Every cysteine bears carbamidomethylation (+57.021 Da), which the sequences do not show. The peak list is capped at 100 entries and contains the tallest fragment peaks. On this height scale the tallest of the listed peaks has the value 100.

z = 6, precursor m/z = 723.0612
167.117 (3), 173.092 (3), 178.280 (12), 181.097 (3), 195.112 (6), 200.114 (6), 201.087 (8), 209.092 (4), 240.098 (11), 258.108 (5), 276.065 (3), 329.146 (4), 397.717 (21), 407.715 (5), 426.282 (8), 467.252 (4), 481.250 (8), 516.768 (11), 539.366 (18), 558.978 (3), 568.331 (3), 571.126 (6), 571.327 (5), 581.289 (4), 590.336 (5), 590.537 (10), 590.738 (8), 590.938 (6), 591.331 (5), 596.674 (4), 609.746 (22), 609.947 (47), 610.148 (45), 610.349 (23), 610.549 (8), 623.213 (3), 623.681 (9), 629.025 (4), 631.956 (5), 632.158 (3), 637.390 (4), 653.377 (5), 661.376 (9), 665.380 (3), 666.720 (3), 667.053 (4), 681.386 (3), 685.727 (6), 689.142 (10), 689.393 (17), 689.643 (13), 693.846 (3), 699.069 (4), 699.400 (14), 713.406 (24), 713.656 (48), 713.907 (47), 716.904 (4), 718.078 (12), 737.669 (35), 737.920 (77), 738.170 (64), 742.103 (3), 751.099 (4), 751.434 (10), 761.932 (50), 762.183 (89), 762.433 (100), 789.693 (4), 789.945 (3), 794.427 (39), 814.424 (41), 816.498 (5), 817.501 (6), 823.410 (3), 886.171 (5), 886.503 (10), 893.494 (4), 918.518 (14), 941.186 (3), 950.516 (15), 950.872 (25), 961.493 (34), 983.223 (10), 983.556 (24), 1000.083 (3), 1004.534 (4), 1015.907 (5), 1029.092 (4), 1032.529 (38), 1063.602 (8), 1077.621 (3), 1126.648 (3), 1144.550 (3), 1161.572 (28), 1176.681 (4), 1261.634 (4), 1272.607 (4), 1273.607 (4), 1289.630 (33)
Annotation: 568.331 (y4) | 794.427 (y6 +PE) | 397.717 (y6^2) | 893.494 (y7 +V) | 950.516 (y8 +G) | 1063.602 (y9 +L) | 1176.681 (y10 +L) | 681.386 (y12^2 +GQ) | 716.904 (y13^2 +A) | 886.171 (y24^3) | 918.518 (y25^3 +P) | 950.872 (y26^3 +P) | 983.223 (y27^3 +P) | 200.114 (b1 +(carb)-R) | 426.282 (b3 +LL) | 539.366 (b4 +L) | 699.400 (b5 +C) | 814.424 (b6 +D) | 407.715 (b6^2) | 961.493 (b7 +F) | 481.250 (b7^2) | 1032.529 (b8 +A) | 516.768 (b8^2) | 1161.572 (b9 +E) | 581.289 (b9^2) | 1289.630 (b10 +Q) | 693.846 (b11^2 +P) | 467.252 (y8-17^2) | 1144.550 (b9-17) | 1272.607 (b10-17) | 1004.534 (a8) | 1261.634 (a10) | 329.146 (internal-AEQ) | 591.331 (internal-PPPLW) | 886.503 (y24^3 13C) | 983.556 (y27^3 13C) | 1273.607 (b10-17 13C)
Leading candidate: (carb)-RLLLCDFAEQPPPPPLWIRPPGVAHAGQLLGVPEQHRK, moderate
Observed mass: 4332.324 Da

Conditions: Species in the dataset: Homo sapiens and Mus musculus. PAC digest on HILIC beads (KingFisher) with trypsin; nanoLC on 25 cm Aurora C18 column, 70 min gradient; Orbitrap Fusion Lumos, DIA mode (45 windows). Sample details: genotype: JMJD5 catalytically dead mutant. Digest: trypsin. How were the spectra acquired? On Orbitrap Fusion Lumos, using HCD.